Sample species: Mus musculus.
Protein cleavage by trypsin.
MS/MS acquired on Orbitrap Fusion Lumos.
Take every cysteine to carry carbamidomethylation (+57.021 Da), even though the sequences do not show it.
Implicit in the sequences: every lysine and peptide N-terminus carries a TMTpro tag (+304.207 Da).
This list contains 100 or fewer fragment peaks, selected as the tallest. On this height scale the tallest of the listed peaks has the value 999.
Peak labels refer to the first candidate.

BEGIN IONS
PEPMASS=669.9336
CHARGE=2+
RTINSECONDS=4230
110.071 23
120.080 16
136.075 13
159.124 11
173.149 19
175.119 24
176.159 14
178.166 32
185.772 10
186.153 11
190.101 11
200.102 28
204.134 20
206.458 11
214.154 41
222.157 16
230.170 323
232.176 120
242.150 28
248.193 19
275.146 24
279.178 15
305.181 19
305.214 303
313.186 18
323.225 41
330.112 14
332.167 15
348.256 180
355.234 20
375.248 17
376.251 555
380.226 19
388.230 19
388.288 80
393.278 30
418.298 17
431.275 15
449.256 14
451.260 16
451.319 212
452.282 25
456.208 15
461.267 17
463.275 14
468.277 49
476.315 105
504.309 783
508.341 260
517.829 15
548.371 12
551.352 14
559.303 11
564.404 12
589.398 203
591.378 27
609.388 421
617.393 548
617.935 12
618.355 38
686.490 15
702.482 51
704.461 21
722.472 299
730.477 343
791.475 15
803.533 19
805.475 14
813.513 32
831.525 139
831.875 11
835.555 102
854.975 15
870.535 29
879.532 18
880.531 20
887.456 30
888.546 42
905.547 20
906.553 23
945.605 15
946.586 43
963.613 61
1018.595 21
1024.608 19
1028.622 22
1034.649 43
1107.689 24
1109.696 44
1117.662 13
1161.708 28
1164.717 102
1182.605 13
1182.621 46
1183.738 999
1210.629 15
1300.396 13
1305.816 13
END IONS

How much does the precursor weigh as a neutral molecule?
1337.853 Da [(m/z − 1.00728) × 2].

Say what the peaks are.
y1 451.319, y2 508.341, y3 609.388, y4 722.472, y5 835.555, y6 963.613, b1 376.251, b2 504.309, b3 617.393, b4 730.477, b5 831.525, b6 888.546, y3-18 591.378, y4-18 704.461, y6-18 945.605, y6-17 946.586, b5-18 813.513, b6-18 870.535, a1 348.256, a2 476.315, a3 589.398, a4 702.482, a5 803.533, int(QI-28) 214.154, int(QI) 242.150, int(QIL) 355.234, whole tag 305.214

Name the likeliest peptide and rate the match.
- AQILTGK - firm

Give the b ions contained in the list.
b1, b2, b3, b4, b5 and b6.

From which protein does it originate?
Integral membrane protein 2A (Itm2a, Q61500), residues 31 to 37.